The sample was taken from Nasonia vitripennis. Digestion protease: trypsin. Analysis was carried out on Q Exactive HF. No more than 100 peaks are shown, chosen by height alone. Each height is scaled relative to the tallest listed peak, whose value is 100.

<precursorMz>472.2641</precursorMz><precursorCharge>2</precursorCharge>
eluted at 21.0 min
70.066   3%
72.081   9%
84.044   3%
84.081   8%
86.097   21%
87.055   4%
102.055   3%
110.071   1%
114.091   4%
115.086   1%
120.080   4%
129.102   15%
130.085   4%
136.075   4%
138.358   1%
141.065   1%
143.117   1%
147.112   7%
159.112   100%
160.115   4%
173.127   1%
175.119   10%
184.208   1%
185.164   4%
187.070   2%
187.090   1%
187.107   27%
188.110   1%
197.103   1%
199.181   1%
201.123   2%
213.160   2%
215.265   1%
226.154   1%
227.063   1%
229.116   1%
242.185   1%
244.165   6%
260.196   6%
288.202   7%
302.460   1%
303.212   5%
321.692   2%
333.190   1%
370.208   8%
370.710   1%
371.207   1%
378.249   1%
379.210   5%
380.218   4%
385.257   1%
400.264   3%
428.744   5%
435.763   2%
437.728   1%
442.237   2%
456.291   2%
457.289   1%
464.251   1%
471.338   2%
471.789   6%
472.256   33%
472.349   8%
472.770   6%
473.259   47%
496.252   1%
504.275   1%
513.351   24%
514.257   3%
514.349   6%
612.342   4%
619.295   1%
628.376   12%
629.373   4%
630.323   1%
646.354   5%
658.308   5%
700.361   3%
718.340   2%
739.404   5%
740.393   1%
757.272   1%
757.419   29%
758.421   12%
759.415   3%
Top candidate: SVEDLRPK, near certain
Modifications: none | Formula: C40H70N12O14 | Theoretical neutral mass: 942.5134 Da | Error: +0.2 ppm | Intensity explained: 59% | Bond coverage: 7 of 7 | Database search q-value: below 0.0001
Peak assignments: 147.11 = y(1), 244.17 = y(2), 400.26 = y(3), 513.35 = y(4), 628.38 = y(5), 757.42 = y(6), 379.21 = y(6)^2, 428.74 = y(7)^2, 187.11 = b(2), 700.36 = b(6), 129.10 = y(1)-H2O, 130.09 = y(1)-NH3, 226.15 = y(2)-H2O, 739.40 = y(6)-H2O, 740.39 = y(6)-NH3, 370.21 = y(6)-H2O^2, 159.11 = a(2), 201.12 = VE-CO internal, 229.12 = VE internal, 70.07 = immonium P, 72.08 = immonium V, 84.04 = immonium E-H2O, 84.08 = immonium K-NH3, 86.10 = immonium L/I, 102.06 = immonium E, 160.12 = a(2) isotope, 188.11 = b(2) isotope, 370.71 = y(6)-H2O^2 isotope, 758.42 = y(6) isotope